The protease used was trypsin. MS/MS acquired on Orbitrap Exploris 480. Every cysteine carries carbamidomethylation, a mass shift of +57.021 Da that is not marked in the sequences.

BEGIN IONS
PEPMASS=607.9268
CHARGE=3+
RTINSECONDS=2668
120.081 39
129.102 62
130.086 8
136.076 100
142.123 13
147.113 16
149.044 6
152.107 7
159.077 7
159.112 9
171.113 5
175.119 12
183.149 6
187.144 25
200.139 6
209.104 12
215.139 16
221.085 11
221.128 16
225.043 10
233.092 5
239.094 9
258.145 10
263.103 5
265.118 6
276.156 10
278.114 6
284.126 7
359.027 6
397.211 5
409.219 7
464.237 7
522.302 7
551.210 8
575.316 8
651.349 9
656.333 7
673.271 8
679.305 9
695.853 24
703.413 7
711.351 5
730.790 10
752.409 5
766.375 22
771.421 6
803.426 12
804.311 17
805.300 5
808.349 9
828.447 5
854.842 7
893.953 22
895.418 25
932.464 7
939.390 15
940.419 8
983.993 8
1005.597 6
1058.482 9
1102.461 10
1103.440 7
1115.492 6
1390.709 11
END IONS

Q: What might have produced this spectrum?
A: LTFDDQYMEKCDEK
Confidence: 99%

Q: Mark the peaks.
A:
imm F	120.081
y1-H2O	129.102
y1-NH3	130.086
imm Y	136.076
y1	147.113
a2	187.144
b2	215.139
y2-H2O	258.145
internal-FD	263.103
y2	276.156
y4	551.210
y10++	673.271
y5	679.305
y11++	730.790
y12++	804.311
y6	808.349
y13++	854.842
y7	939.390
y8	1102.461

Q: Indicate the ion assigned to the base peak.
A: The identity of the m/z 136.076 peak is imm Y: the immonium ion of tyrosine.

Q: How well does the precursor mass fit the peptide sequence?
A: Compared with the calculated m/z (607.9272), the error amounts to -0.6 ppm.

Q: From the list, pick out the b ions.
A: b2.

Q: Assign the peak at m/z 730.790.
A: m/z 730.790 corresponds to y11++, i.e. the last 11 residues (DDQYMEKCDEK), charge 2+.